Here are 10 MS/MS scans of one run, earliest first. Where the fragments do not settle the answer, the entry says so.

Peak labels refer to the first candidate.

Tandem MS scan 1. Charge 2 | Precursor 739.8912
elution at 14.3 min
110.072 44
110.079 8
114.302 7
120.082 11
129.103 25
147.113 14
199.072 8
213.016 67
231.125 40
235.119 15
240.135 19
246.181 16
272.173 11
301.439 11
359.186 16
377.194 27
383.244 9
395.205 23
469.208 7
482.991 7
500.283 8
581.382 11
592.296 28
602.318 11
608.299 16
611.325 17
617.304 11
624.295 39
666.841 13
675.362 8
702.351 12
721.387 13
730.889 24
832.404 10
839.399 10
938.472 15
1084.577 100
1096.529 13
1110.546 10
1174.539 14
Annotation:
  147.11 y1
  246.18 y2
  383.24 y3
  581.38 y5
  1084.58 y10
  611.33 y11(2+)
  675.36 y12(2+)
  395.21 b3
  1096.53 b10
  617.30 b11(2+)
  666.84 b12(2+)
  129.10 y1-H2O
  602.32 y11-H2O(2+)
  240.14 b2-H2O
  377.19 b3-H2O
  608.30 b11-H2O(2+)
  730.89 precursor-H2O(2+)
  235.12 int. HP
  110.07 imm(H)
  120.08 imm(F)
Sequence: EKHPGSFDVVHVK
Estimated probability: 99%
Runners-up: n/a
Mods: none | Molecular formula: C67H103N19O19 | Bond coverage: 7 of 12 | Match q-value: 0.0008

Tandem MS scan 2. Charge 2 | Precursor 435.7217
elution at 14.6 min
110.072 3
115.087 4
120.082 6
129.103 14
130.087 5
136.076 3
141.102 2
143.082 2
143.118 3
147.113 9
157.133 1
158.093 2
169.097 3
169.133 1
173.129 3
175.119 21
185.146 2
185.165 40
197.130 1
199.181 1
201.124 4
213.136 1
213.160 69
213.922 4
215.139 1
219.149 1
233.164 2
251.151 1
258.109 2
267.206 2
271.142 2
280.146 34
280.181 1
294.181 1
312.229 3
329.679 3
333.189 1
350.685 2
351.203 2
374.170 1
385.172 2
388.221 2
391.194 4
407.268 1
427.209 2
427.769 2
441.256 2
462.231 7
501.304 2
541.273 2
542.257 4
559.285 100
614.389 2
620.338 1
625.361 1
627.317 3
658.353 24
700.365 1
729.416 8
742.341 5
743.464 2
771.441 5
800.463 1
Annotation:
  147.11 y1
  294.18 y2
  351.20 y3
  627.32 y5
  742.34 y6
  391.19 b3
  129.10 y1-H2O
  130.09 y1-NH3
  462.23 y4-H2O
  374.17 b3-NH3
  427.21 precursor-NH3(2+)
  120.08 imm(F)
Sequence: KDFEGFK
Estimated probability: 90%
Runners-up: n/a
Mods: none | Molecular formula: C41H59N9O12 | Bond coverage: 6 of 6 | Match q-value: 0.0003
Further peaks fit a co-eluting peptide: VLVPATDR, charge 2, m/z 435.76; its peaks: y1 175.12, b2 213.16, b3 312.23, y5 559.29, y6 658.35, y7 771.44

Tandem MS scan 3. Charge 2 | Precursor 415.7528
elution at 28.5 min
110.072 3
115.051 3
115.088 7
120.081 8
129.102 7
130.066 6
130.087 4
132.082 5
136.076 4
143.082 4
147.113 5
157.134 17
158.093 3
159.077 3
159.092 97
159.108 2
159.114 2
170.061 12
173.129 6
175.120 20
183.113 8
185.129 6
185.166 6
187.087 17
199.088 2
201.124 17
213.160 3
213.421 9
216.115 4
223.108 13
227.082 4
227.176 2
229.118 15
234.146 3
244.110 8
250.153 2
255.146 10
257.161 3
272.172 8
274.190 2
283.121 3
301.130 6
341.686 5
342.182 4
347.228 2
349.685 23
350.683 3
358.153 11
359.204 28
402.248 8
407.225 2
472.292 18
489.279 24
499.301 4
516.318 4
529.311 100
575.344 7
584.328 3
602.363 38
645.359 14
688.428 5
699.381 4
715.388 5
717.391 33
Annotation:
  147.11 y1
  234.15 y2
  347.23 y3
  575.34 y5
  688.43 y6
  143.08 b2
  129.10 y1-H2O
  130.09 y1-NH3
  115.09 a2
Sequence: AAIDIISK
Estimated probability: 90%
Runners-up: n/a
Mods: none | Molecular formula: C37H67N9O12 | Bond coverage: 5 of 7 | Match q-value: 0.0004

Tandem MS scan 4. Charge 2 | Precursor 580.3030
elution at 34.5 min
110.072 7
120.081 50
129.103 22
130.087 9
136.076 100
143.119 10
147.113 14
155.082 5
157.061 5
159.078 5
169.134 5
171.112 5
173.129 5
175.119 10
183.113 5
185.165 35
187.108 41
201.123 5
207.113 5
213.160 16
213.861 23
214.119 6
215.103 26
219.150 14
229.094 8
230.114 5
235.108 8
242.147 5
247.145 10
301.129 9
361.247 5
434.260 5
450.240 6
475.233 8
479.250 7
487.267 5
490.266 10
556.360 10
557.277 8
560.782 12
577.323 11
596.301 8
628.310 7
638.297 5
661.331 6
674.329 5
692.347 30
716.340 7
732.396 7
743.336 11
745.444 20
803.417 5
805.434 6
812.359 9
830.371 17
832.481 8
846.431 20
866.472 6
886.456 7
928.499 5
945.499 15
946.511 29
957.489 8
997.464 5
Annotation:
  147.11 y1
  490.27 y4
  732.40 y6
  846.43 y7
  945.50 y8
  215.10 b2
  129.10 y1-H2O
  130.09 y1-NH3
  187.11 a2
Sequence: DVVNELTQNK
Estimated probability: 99%
Runners-up: n/a
Mods: none | Molecular formula: C48H82N14O19 | Bond coverage: 5 of 9 | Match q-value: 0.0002

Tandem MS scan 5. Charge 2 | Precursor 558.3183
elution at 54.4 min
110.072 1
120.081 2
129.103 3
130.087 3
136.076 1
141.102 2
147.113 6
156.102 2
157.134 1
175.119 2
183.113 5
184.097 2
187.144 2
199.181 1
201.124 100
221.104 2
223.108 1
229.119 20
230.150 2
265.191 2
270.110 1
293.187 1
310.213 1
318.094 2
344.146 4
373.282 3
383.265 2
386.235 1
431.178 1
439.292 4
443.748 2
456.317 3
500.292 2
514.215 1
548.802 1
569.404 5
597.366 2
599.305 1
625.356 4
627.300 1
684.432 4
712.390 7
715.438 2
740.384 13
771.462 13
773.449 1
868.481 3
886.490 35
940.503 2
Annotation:
  147.11 y1
  715.44 y6
  129.10 y1-H2O
  130.09 y1-NH3
  270.11 b3-H2O
Sequence: ASELLQVIDK
Estimated probability: 60%
Runners-up: n/a

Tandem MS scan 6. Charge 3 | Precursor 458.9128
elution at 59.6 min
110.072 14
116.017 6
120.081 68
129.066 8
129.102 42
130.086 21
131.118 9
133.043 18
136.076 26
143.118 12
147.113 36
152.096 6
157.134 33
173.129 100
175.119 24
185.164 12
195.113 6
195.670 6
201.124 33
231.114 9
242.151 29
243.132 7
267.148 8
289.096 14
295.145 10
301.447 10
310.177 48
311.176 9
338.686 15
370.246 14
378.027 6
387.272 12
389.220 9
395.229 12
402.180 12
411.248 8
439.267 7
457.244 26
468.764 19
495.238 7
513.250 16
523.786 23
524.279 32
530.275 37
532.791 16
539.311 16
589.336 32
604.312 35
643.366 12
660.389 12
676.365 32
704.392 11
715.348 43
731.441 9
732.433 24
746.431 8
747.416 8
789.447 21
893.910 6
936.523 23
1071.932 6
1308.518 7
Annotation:
  147.11 y1
  310.18 y2
  457.24 y3
  604.31 y4
  370.25 b3
  530.28 b4
  643.37 b5
  129.10 y1-H2O
  130.09 y1-NH3
  715.35 y5-NH3
  513.25 b4-NH3
  524.28 b8-H2O(2+)
  389.22 int. LQF
  402.18 int. LQC(+57.02)
  120.08 imm(F)
  133.04 imm(C(cam))
  136.08 imm(Y)
Sequence: KLQC(+57.02)LQFFYK
Estimated probability: 99%
Runners-up: n/a
Mods: carbamidomethylation on C4 | Molecular formula: C66H99N15O15S | Bond coverage: 7 of 9 | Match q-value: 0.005

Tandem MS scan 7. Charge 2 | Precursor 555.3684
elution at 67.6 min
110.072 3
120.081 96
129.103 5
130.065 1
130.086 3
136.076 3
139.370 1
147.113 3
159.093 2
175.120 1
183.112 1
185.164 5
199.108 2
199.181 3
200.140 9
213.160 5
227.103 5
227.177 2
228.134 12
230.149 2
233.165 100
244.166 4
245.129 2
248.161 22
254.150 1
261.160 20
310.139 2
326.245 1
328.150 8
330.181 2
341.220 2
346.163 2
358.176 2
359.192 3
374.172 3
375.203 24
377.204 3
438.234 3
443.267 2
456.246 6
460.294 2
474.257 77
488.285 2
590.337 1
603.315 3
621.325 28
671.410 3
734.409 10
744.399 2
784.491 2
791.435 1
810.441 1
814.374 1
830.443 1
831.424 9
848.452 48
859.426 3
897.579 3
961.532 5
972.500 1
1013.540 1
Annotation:
  147.11 y1
  244.17 y2
  671.41 y6
  784.49 y7
  897.58 y8
  213.16 b2
  326.25 b3
  129.10 y1-H2O
  130.09 y1-NH3
  185.16 a2
Sequence: VLLLLNTVPK
Estimated probability: 90%
Runners-up: n/a
Mods: none | Molecular formula: C53H96N12O13 | Bond coverage: 5 of 9 | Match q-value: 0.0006
Further peaks fit a co-eluting peptide: FINLFPETK, charge 2, m/z 554.81; its peaks: y2 248.16, b2 261.16, b3 375.20, y3 377.20, y4 474.26, b4 488.29, y5 621.33, y6 734.41, y7 848.45, y8 961.53

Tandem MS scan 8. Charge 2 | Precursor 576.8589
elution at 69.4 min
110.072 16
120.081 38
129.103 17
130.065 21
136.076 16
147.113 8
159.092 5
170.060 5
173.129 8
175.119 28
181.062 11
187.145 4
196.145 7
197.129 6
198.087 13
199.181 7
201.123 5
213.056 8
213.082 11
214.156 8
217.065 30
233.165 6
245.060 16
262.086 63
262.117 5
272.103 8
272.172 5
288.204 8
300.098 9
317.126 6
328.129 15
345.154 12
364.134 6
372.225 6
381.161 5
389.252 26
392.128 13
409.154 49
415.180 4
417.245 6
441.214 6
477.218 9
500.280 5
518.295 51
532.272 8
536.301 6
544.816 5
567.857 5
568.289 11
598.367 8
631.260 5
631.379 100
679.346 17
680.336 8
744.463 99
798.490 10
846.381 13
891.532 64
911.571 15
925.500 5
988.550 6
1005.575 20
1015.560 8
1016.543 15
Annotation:
  175.12 y1
  272.17 y2
  598.37 y5
  798.49 y7
  911.57 y8
  214.16 a2
  567.86 precursor-H2O(2+)
Sequence: QILSLNLVPR
Estimated probability: 90%
Runners-up: n/a
Mods: none | Molecular formula: C52H93N15O14 | Bond coverage: 5 of 9 | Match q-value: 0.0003
Further peaks fit a co-eluting peptide: M(+15.99)NFLLETLR, charge 2, m/z 576.81; its peaks: b2 262.09, y2 288.20, y3 389.25, b3 409.15, y4 518.30, y5 631.38, y6 744.46, y7 891.53, y8 1005.58

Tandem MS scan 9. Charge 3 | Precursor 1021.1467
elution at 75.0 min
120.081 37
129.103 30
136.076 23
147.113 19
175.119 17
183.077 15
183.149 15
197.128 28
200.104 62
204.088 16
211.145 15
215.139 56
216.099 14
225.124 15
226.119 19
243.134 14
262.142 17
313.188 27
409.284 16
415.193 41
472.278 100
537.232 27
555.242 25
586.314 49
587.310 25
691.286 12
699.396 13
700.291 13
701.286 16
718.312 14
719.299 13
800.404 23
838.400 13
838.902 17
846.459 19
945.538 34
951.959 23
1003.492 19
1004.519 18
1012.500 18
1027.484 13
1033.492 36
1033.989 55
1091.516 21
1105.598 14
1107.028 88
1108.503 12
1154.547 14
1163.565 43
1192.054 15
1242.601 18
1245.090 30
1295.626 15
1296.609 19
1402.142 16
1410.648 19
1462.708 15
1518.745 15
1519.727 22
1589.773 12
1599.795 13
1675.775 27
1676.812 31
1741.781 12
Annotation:
  147.11 y1
  262.14 y2
  472.28 y4
  1105.60 y10
  1599.80 y14
  800.40 y14(2+)
  951.96 y17(2+)
  1033.49 y18(2+)
  1107.03 y19(2+)
  1163.57 y20(2+)
  1245.09 y21(2+)
  1295.63 y22(2+)
  243.13 b2
  129.10 y1-H2O
  1154.55 y20-H2O(2+)
  225.12 b2-H2O
  555.24 b5-H2O
  718.31 b6-H2O
  719.30 b6-NH3
  215.14 a2
  183.15 int. LP-CO
  211.15 int. LP
  216.10 int. NT
  120.08 imm(F)
  136.08 imm(Y)
  1033.99 y18(2+) iso1
Sequence: ELDNTYIFYTSDHGYHTGQFSLPIDK
Estimated probability: 99%
Runners-up: n/a
Mods: none | Molecular formula: C140H197N33O45 | Bond coverage: 12 of 25 | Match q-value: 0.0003

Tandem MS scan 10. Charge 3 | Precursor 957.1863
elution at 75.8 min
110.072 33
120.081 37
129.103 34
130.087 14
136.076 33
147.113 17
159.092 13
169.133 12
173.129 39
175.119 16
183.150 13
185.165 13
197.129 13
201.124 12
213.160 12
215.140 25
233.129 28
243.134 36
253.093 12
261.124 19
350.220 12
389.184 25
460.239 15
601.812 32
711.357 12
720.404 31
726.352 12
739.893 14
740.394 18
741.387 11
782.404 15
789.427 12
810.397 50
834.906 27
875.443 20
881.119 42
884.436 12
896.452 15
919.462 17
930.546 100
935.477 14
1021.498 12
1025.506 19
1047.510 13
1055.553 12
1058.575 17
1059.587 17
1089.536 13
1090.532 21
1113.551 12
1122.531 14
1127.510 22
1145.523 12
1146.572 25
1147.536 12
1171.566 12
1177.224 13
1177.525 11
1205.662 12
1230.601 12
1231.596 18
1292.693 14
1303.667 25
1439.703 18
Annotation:
  175.12 y1
  720.40 y6
  930.55 y8
  1205.66 y10
  1292.69 y11
  739.89 b14(2+)
  789.43 b15(2+)
  110.07 imm(H)
  120.08 imm(F)
  136.08 imm(Y)
  740.39 b14(2+) iso1
Sequence: KAHGILLLNSNAMDVSFQPIPALTYR
Estimated probability: 60%
Runners-up: n/a

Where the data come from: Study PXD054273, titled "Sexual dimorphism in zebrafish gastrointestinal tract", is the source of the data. The sample derives from Danio rerio. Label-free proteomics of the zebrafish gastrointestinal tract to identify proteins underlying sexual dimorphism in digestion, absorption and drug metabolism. Conditions of this sample: material: gastrointestinal tract. Cleavage enzyme: trypsin. Acquisition details: instrument Q Exactive HF, fragmentation HCD.